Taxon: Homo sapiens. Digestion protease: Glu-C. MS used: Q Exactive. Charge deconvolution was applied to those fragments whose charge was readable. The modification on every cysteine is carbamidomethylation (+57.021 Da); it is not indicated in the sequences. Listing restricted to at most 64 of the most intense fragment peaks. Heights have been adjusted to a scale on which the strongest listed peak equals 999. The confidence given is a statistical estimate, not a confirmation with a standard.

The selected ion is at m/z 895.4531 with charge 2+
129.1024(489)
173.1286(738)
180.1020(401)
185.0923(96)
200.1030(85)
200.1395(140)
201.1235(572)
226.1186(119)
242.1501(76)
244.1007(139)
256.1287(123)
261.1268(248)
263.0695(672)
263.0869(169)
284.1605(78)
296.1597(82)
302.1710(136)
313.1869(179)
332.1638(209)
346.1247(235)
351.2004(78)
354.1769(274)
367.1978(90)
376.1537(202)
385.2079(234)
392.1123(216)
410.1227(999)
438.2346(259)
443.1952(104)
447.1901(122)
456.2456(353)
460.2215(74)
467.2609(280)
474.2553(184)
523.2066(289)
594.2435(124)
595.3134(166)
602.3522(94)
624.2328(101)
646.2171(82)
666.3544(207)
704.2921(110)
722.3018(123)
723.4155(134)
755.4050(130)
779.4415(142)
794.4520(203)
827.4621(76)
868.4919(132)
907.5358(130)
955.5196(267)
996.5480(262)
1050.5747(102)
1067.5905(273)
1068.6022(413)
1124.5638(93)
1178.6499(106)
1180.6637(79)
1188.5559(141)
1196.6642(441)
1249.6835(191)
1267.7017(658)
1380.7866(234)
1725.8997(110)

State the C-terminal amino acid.
That is glutamate (E).

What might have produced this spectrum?
TVTTAKPQQIQALM(+15.99)DE [confident, 99%]

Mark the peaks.
263.0869 y2+ | 410.1227 y3+ | 523.2066 y4+ | 594.2435 y5+ | 722.3018 y6+ | 1188.5559 y10+ | 201.1235 b2+ | 302.1710 b3+ | 474.2553 b5+ | 602.3522 b6+ | 827.4621 b8+ | 955.5196 b9+ | 1068.6022 b10+ | 1196.6642 b11+ | 1267.7017 b12+ | 1380.7866 b13+ | 346.1247 y3-CH4SO+ | 392.1123 y3-H2O+ | 704.2921 y6-H2O+ | 1124.5638 y10-CH4SO+ | 284.1605 b3-H2O+ | 385.2079 b4-H2O+ | 456.2456 b5-H2O+ | 1178.6499 b11-H2O+ | 1249.6835 b12-H2O+ | 755.4050 b14-H2O++ | 173.1286 a2+ | 200.1030 int. QA | 200.1395 int. AK | 226.1186 int. PQ | 242.1501 int. QI | 261.1268 int. LM(+15.99) | 263.0695 int. M(+15.99)D | 313.1869 int. IQA | 332.1638 int. ALM(+15.99) | 354.1769 int. PQQ | 376.1537 int. LM(+15.99)D | 447.1901 int. ALM(+15.99)D | 460.2215 int. QALM(+15.99) | 467.2609 int. PQQI | 666.3544 int. PQQIQA